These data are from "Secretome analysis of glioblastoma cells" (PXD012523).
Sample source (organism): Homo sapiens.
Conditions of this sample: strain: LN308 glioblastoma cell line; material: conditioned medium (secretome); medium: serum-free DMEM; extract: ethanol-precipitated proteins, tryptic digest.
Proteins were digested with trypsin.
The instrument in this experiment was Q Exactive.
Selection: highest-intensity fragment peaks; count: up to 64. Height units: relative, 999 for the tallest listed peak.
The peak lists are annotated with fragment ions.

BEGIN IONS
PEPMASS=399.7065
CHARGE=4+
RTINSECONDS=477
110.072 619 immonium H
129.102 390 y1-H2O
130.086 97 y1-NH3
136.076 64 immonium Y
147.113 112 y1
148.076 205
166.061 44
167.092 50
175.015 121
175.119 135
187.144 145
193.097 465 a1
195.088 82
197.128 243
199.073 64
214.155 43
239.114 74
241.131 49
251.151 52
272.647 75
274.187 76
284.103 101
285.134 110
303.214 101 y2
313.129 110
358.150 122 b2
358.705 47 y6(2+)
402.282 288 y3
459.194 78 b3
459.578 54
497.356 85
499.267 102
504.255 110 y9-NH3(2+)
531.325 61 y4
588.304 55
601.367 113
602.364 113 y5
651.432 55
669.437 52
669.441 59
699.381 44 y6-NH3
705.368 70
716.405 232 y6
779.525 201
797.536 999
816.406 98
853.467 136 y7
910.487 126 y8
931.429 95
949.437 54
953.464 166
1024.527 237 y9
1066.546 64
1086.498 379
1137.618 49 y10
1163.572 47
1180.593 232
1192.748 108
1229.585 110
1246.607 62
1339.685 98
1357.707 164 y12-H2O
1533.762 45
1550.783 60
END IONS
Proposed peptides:
- (cam)-YHTINGHNAEVRK (65%)
- YH(cam)TINGHNAEVRK (10%)